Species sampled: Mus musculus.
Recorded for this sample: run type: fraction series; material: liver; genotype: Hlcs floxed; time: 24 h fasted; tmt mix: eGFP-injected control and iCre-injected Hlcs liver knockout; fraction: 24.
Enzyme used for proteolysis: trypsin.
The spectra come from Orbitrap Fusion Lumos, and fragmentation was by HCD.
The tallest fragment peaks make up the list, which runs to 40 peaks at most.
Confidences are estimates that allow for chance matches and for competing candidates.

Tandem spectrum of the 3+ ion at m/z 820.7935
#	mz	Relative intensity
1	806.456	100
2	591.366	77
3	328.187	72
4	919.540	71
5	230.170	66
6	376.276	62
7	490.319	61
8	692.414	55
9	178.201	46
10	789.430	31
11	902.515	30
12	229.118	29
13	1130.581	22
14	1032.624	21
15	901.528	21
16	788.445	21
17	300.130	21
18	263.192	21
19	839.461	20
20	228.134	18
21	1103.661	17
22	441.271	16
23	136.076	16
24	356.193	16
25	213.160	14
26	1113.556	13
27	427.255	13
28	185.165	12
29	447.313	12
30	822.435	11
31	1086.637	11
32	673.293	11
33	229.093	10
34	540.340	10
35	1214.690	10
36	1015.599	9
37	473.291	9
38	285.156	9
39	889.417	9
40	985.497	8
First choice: LDVLVNNAYAGVQAILNTTNK[+229.1629], confident
Molecular formula: C106[13C]4H183N28[15N]O34
Precursor mass error: -0.0 ppm
Backbone bonds with an ion: 14 of 20
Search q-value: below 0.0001
Precursor neutral mass: 2459.359 Da
Stretches of unproven order: L1-D2, N6-A8, Y9-G11, V12-Q13
Identified fragments:
136.08	imm. Y
185.17	internal VL-CO
213.16	internal VL
228.13	internal VQ
229.09	internal NN
229.12	b2
230.17	whole tag
285.16	internal GVQ
300.13	internal NNA
328.19	b3
356.19	internal AGVQ
376.28	y1
427.26	internal DVLV
441.27	b4
473.29	y2-NH3
490.32	y2
540.34	b5
591.37	y3
692.41	y4
788.45	y5-H2O
789.43	y5-NH3
806.46	y5
822.44	b8-NH3
839.46	b8
901.53	y6-H2O
902.52	y6-NH3
919.54	y6
985.50	b9-NH3
1015.60	y7-NH3
1032.62	y7
1086.64	y8-NH3
1103.66	y8
1113.56	b11-NH3
1130.58	b11
1214.69	y9-NH3